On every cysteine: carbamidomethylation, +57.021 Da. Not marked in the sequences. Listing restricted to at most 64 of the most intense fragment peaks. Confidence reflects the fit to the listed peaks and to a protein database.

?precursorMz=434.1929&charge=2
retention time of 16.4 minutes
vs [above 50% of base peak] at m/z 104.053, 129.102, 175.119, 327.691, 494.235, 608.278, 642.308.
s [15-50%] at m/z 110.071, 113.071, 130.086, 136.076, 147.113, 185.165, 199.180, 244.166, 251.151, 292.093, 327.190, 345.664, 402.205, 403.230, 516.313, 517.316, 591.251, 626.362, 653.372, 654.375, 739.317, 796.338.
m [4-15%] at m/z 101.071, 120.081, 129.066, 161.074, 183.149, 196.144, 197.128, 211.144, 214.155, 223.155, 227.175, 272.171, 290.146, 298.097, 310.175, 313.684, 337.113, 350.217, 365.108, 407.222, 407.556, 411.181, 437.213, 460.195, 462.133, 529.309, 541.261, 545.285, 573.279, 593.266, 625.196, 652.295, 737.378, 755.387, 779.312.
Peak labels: y1 +R 175.119, y2 +D 290.146, y3 +F 437.213, y4 +G 494.235, y5 +N 608.278, y6 +M 739.317, y7 +G 796.338, b2 +AG 129.066, y5-NH3 591.251, y7-NH3 779.312, a2 101.071, M immonium 104.053, F immonium 120.081
Candidate peptides:
- AGMNGFDR (prob. 99%)
Elemental formula: C35H54N12O12S
Calculated monoisotopic mass: 866.3705 Da
Matched intensity: 31%
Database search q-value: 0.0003
Species: Homo sapiens
Order not fixed by the main ion series: none
Probably mixed in: VIHLVER (2+, m/z 433.27): b3 350.217, y3 403.230, y4 516.313, y5 653.372

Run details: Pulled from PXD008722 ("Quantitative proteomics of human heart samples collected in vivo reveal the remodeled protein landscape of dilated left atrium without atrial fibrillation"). Sample: Homo sapiens. Digestion enzyme: trypsin. MS2 spectra: HCD, acquired on Q Exactive.